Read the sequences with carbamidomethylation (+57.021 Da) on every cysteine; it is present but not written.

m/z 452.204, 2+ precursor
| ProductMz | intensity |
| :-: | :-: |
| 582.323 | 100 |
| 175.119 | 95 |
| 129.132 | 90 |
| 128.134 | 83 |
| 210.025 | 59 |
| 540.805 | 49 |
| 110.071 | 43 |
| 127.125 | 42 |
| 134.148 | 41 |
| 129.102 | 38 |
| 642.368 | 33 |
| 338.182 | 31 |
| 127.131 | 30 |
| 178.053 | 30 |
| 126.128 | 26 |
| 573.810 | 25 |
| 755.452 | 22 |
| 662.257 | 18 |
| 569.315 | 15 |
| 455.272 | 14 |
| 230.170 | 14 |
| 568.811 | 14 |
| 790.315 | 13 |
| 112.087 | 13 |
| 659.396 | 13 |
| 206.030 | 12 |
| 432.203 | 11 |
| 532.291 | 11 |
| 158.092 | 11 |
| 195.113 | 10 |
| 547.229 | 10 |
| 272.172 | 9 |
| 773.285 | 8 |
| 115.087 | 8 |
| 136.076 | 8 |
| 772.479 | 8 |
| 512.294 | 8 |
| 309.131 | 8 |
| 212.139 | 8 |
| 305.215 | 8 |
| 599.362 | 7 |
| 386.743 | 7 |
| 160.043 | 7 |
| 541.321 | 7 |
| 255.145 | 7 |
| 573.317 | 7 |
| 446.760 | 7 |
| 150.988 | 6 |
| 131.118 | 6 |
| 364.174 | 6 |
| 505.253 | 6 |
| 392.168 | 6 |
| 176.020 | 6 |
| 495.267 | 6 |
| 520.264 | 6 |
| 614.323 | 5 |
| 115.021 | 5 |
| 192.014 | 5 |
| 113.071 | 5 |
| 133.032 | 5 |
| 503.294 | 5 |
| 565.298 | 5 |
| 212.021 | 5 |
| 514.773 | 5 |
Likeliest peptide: IQDDCPR
Conf.: 0.90
Lower-ranked matches: none found
Theoretical neutral mass: 902.3916 Da | Explained intensity: 16% | Cleavages seen: 6 of 6 | Protein match: Type-1 angiotensin II receptor A (Agtr1a, P29754) | Residues: 14-20 | Neutral mass: 902.393 Da
Fragment annotation: y1 (175.12), y5 (662.26), y6 (790.32), R-NH3 immonium (112.09), y3 (432.20), y1-NH3 (158.09), y4 (547.23), y2 (272.17), y6-NH3 (773.29), y2-NH3 (255.15)

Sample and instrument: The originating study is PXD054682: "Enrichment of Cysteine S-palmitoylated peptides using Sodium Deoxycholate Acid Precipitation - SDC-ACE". Species listed for the study: Acyrthosiphon pisum and Mus musculus. The sample: material: tissue membrane protein fraction (pooled TMT mix of six tissues); tmt channels: kidney, heart, brain, liver, brown adipose tissue, white adipose tissue (2 replicates each), tissue mixture; extract: SDC-ACE enriched de-palmitoylated peptides; method: TMTpro labelling, high pH RP fractionation, Orbitrap Exploris 480, HCD; fraction: high pH fraction 02. Proteolysis: trypsin. Tandem mass spectra were obtained by HCD.